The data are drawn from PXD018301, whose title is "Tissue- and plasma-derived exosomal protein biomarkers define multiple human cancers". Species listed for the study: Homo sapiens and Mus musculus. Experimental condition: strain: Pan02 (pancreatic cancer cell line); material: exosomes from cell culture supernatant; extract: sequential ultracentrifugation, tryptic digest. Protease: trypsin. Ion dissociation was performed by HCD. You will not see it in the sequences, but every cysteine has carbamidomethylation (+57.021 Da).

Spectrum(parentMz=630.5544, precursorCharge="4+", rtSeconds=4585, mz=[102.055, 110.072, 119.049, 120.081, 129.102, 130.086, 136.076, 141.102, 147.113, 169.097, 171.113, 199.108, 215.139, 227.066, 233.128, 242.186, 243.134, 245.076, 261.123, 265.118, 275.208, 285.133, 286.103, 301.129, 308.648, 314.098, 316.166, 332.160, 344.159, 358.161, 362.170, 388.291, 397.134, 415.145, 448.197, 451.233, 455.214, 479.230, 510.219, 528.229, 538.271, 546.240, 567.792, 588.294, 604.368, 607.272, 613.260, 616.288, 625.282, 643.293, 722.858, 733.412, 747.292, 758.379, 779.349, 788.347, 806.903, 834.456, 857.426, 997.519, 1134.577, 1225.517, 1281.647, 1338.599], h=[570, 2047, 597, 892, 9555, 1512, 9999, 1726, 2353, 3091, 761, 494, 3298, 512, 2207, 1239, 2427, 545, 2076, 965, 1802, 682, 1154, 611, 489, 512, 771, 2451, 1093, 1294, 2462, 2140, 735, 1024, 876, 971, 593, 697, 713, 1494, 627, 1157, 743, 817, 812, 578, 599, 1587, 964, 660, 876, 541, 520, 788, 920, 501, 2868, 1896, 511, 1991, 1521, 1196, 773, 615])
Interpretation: IEDSTPYTPAYFHYTETDLKK (99%)
Modified residues: none
Chemical formula: C116H167N25O38
Monoisotopic mass: 2518.1904 Da
Neutral mass: 2518.188 Da
Order taken from the database: I1-E2, S4-T5, T17-D18
Fragment annotation:
- y1 +K, 147.113
- y2 +K, 275.208
- y3 +L, 388.291
- y5 +TD, 604.368
- y6 +E, 733.412
- y7 +T, 834.456
- y8 +Y, 997.519
- y9 +H, 1134.577
- y9^2, 567.792
- y10 +F, 1281.647
- y11^2 +Y, 722.858
- y12^2 +A, 758.379
- y13^2 +P, 806.903
- y13^3, 538.271
- y14^2 +T, 857.426
- b2 +IE, 243.134
- b3 +D, 358.161
- b5 +ST, 546.240
- b6 +P, 643.293
- y1-H2O, 129.102
- y1-NH3, 130.086
- b5-H2O, 528.229
- b6-H2O, 625.282
- b7-H2O, 788.347
- a2, 215.139
- PA-CO internal, 141.102
- PA internal, 169.097
- TP-CO internal, 171.113
- TP internal, 199.108
- ED-H2O internal, 227.066
- PY-CO internal, 233.128
- LK internal, 242.186
- ED internal, 245.076
- PY internal, 261.123
- YT internal, 265.118
- FH internal, 285.133
- HY internal, 301.129
- PAY internal, 332.160
- TPY-H2O internal, 344.159
- TPY internal, 362.170
- YFH internal, 448.197
- PAYF internal, 479.230
- PAYFH internal, 616.288
- PAYFHY internal, 779.349
- imm. E, 102.055
- imm. H, 110.072
- imm. F, 120.081
- imm. Y, 136.076